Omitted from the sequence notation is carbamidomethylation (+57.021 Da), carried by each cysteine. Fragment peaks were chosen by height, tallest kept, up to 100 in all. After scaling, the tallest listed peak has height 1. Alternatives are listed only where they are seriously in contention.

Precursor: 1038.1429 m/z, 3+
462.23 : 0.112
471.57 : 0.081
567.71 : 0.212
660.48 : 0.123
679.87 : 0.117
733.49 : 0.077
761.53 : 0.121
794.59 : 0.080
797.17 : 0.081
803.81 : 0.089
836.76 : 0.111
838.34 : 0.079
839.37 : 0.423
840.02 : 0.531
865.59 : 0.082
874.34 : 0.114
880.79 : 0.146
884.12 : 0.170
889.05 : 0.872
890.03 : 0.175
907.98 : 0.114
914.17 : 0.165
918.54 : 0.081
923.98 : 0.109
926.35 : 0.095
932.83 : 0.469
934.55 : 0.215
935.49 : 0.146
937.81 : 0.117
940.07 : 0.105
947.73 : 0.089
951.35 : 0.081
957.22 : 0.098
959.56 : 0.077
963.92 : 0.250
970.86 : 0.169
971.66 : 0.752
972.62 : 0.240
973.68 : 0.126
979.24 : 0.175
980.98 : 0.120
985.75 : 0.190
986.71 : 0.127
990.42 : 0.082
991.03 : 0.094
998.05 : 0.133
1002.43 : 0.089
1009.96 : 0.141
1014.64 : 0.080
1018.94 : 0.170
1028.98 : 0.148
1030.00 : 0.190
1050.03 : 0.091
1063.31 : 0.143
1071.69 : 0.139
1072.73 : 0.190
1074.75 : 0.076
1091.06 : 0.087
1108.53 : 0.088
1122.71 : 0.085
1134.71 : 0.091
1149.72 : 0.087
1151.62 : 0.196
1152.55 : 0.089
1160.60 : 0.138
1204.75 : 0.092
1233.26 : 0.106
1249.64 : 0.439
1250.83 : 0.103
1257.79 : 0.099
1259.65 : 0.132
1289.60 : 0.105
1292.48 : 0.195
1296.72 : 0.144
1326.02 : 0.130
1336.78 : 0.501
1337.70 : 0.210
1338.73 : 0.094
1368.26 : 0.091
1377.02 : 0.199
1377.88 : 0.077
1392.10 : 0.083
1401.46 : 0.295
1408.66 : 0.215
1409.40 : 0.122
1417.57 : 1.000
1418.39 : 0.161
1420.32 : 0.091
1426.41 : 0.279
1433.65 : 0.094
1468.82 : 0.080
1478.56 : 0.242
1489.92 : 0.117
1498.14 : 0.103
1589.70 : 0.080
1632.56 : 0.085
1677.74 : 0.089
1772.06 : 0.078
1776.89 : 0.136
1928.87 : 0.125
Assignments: 462.23 y4+; 761.53 y7+ +GEI; 971.66 y9+ +PL; 1134.71 y10+ +Y; 1249.64 y11+ +D; 1336.78 y12+ +S; 1433.65 y26++; 1151.62 b11+; 1677.74 b15+; 839.37 b15++; 1776.89 b16+ +V; 889.05 b16++; 932.83 b17++ +S; 1071.69 b19++ +DY; 1377.02 b25++; 1426.41 b26++ +V; 1589.70 b14-NH3+; 1417.57 b26-H2O++; 972.62 y9+ iso1; 1152.55 b11+ iso1; 1250.83 y11+ iso1; 1337.70 y12+ iso1
Call: FVSADEDAQTSYYEAVSDYPLGEITVDK - 0.90
PTMs: none; Molecular formula: C138H202N30O52; Monoisotopic mass: 3111.4084 Da; Explained intensity: 40%; Bonds covered: 11 of 27; Neutral mass: 3111.407 Da; Residues whose order the peaks leave open: F1-V2, S3-S11, Y12-A15, P20-L21, G22-I24, D27-K28

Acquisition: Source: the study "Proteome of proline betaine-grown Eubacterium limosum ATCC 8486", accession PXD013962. The sample originates from Eubacterium limosum. The sample: strain: ATCC 8486; material: cells; medium: defined medium with 50 mM proline betaine; treatment: growth substrate proline betaine. Peptides were produced with trypsin as the protease. Instrument for these spectra: Orbitrap Fusion. MS2 resolution: low (0.5 m/z tolerance).